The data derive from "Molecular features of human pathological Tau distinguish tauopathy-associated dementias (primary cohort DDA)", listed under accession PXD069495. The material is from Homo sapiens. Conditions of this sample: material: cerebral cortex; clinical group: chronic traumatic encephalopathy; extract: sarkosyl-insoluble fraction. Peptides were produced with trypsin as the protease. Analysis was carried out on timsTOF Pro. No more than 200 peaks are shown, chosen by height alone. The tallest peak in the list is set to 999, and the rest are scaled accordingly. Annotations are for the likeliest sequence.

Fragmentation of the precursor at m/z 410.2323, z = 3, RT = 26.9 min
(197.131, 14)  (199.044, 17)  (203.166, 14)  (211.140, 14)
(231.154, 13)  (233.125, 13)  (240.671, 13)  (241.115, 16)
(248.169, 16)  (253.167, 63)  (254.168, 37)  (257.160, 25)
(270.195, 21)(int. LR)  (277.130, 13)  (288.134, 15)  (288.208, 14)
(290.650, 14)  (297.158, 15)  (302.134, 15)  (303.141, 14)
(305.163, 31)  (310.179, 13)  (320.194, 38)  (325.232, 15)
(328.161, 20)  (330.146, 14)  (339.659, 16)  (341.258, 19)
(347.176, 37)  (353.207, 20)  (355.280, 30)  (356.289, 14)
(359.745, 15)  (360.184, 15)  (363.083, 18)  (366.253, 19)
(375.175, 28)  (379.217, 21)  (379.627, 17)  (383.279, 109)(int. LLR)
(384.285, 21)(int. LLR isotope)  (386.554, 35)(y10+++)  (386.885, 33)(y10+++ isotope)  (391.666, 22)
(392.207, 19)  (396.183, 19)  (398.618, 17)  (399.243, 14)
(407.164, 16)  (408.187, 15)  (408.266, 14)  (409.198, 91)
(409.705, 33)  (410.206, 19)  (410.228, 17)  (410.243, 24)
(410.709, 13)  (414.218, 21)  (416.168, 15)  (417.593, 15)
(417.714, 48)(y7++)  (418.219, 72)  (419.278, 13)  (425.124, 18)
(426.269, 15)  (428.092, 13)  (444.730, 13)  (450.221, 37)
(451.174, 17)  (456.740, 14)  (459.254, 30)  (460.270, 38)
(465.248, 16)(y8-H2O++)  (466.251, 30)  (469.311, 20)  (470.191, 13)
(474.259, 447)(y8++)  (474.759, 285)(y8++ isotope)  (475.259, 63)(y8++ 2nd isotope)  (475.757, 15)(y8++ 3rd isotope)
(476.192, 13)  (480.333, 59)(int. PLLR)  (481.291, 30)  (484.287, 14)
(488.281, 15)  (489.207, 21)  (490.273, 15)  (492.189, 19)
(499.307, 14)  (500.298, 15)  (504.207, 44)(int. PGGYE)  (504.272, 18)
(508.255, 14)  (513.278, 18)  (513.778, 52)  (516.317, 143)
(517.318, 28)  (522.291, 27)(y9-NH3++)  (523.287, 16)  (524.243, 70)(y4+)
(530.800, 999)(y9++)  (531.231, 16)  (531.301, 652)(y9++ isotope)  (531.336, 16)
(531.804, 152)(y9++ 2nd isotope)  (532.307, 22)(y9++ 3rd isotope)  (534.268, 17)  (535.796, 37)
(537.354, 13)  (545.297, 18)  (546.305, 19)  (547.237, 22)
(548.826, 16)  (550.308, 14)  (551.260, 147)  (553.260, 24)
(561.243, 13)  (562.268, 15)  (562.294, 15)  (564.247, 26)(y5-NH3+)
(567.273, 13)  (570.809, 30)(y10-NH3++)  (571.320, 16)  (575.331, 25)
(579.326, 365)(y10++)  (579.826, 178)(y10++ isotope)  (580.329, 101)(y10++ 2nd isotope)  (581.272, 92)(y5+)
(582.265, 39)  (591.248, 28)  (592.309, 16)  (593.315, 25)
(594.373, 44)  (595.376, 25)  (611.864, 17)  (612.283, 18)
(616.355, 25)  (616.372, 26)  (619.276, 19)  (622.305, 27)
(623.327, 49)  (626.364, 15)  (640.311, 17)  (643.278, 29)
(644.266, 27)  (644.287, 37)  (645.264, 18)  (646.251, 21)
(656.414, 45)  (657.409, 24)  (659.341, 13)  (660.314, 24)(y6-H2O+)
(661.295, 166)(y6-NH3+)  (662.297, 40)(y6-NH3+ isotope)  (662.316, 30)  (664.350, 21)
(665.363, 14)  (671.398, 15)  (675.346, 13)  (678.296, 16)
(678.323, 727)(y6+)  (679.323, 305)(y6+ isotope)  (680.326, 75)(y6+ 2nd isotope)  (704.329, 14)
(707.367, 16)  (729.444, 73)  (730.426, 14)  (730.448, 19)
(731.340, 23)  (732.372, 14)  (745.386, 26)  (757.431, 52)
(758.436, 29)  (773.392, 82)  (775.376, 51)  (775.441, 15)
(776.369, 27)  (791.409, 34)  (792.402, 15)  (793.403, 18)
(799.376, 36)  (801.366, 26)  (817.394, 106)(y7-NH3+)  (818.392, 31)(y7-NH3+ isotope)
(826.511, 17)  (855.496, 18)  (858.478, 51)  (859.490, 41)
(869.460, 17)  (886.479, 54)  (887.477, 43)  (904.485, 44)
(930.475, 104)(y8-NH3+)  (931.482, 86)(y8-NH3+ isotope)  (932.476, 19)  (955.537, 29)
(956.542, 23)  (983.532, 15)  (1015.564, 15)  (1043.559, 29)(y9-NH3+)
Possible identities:
#1 APLLRPGGYER - 99%
Modifications: none | Error: +2.2 ppm | Share of listed intensity explained: 58% | Measured neutral mass: 1227.675 Da | Order taken from the database: G8-R11